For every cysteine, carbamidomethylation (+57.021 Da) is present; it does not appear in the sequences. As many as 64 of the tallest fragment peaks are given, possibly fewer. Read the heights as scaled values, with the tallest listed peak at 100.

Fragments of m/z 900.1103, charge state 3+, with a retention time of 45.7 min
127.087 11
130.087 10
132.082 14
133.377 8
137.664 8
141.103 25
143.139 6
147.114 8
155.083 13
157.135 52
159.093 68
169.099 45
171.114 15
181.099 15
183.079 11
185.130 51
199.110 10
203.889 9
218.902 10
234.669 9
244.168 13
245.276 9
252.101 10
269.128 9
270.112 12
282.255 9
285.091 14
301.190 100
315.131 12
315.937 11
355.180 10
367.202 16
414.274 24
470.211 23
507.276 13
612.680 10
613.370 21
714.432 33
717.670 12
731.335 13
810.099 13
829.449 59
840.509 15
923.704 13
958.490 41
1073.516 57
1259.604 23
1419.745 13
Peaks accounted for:
147.114	y1
244.168	y2
301.190	y3
414.274	y4
613.370	y6
829.449	y8
958.490	y9
1259.604	y11
185.130	b2
130.087	y1-NH3
157.135	a2
127.087	int(GP-CO)
141.103	int(AP-CO)
155.083	int(GP)
169.099	int(AP)
171.114	int(IG)
181.099	int(PT-H2O)
199.110	int(PT)
355.180	int(PAW)
367.202	int(APTP)
159.093	imm. W
Sequence: ALASTGSQAQSAPTPAWDEDTAQIGPK
Certainty: very likely
Alternatives: none
Chemical formula: C115H180N32O43
Theoretical neutral mass: 2697.2882 Da
Error: +7.7 ppm
Explained intensity: 63%
Source protein: Zinc finger protein 692 (ZNF692, Q9BU19)
Location: 291-317
Neutral mass: 2697.309 Da

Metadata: The specimen is from Homo sapiens. Fragment ions were generated by HCD.